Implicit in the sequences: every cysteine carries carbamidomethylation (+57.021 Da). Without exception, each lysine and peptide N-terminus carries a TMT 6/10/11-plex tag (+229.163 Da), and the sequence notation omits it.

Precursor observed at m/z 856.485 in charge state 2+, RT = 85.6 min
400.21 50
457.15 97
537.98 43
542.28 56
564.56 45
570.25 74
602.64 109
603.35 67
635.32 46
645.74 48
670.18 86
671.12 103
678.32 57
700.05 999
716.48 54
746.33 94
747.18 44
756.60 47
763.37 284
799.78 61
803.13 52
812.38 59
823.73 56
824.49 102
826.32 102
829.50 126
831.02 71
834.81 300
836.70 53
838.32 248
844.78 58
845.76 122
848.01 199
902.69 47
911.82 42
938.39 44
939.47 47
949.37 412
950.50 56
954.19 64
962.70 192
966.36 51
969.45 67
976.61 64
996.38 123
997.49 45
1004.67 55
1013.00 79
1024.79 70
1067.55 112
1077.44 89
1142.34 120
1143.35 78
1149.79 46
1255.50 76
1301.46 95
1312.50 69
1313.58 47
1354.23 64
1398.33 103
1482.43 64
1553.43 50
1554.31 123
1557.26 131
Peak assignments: 635.32 [y4], 763.37 [y5], 1142.34 [y8], 1255.50 [y9], 1312.50 [y10], 400.21 [b2], 457.15 [b3], 570.25 [b4], 671.12 [b5], 949.37 [b7], 1077.44 [b8], 746.33 [y5-NH3], 542.28 [a4], 747.18 [y5-NH3 iso1], 950.50 [b7 iso1], 1143.35 [y8 iso1], 1313.58 [y10 iso1]
Assignment: GLGITYDQASTK
Estimated confidence: secure
Theoretical neutral mass: 1710.9558 Da; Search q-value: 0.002; Observed mass: 1710.955 Da; Cleavage: one end was not made by the enzyme; Residues the ladder does not order: G1-L2, Y6-D7, A9-K12

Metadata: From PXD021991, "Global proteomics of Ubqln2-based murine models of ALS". The study's record names Homo sapiens and Mus musculus. Recorded for this sample: material: hippocampus; tmt channels: Ubqln2 knockout and wild type littermates mixed; method: TMT10-plex SPS-MS3, Orbitrap Fusion; fraction: 10. Proteins were subjected to digestion with trypsin. Peptides were fragmented with CID. Low-resolution MS/MS; allow 0.5 m/z on fragment masses.